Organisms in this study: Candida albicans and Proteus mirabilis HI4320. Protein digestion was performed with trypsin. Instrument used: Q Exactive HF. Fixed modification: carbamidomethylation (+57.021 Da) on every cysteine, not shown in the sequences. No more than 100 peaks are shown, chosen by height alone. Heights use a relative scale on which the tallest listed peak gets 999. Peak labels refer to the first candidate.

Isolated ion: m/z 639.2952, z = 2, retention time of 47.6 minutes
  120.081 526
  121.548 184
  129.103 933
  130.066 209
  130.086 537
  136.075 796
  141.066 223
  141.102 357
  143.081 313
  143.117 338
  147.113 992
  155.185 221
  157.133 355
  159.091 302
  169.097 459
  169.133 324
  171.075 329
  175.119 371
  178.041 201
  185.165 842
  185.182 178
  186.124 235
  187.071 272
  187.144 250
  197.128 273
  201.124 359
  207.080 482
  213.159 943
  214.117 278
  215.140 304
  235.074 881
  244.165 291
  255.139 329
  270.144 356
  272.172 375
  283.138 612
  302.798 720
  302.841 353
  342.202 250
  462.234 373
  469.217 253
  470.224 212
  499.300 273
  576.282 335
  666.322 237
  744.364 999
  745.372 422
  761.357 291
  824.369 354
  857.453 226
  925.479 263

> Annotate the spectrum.
147.113 (y1), 462.234 (y3), 576.282 (y4), 744.364 (y6), 857.453 (y7), 235.074 (b2), 129.103 (y1-H2O), 130.086 (y1-NH3), 171.075 (b2-CH4SO), 470.224 (b5-CH4SO), 207.080 (a2), 283.138 (int. PAN), 469.217 (int. PANW), 159.091 (imm(W)), 745.372 (y6 13C)

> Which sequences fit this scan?
1) M[Oxidation]SGELPANWEK, confident, 99%

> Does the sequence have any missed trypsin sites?
None were missed.

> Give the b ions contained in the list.
b2.